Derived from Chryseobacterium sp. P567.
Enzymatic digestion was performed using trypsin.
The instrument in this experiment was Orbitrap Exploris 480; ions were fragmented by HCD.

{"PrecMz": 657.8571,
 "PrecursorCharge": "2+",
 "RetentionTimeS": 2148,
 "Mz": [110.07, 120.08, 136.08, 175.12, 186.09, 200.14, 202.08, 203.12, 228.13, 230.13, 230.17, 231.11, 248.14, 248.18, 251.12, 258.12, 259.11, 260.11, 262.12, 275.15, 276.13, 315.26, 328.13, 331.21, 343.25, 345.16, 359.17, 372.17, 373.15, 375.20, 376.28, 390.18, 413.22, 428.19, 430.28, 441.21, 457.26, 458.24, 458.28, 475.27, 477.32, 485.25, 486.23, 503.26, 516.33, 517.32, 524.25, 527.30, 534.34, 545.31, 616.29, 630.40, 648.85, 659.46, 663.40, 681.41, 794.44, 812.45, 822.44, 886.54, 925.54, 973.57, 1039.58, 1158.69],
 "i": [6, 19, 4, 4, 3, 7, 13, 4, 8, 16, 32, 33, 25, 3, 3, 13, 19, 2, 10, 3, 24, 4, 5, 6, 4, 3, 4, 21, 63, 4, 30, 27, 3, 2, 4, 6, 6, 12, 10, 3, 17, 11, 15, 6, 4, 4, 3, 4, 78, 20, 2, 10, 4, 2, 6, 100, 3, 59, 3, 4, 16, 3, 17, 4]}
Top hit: QFNLMFGTK(tmt) (99%)
Chemical formula: C58[13C]4H96N13[15N]O15S; Calculated monoisotopic mass: 1313.7005 Da; Matched intensity: 75%; Backbone bonds with an ion: 7 of 8; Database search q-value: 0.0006; Measured neutral mass: 1313.700 Da
What each peak is: imm F = 120.08, NL-CO internal = 200.14, NL internal = 228.13, intact tag = 230.17, a2 = 248.14, b2-H2O = 258.12, b2-NH3 = 259.11, FN internal = 262.12, b2 = 276.13, NLM internal = 359.17, b3-H2O = 372.17, b3-NH3 = 373.15, FNL internal = 375.20, y1 = 376.28, b3 = 390.18, a4 = 475.27, y2 = 477.32, b4-H2O = 485.25, b4-NH3 = 486.23, b4 = 503.26, y3-H2O = 516.33, y3-NH3 = 517.32, y3 = 534.34, b5-H2O = 616.29, precursor-H2O++ = 648.85, y4-H2O = 663.40, y4 = 681.41, y5-H2O = 794.44, y5 = 812.45, y6 = 925.54, y7 = 1039.58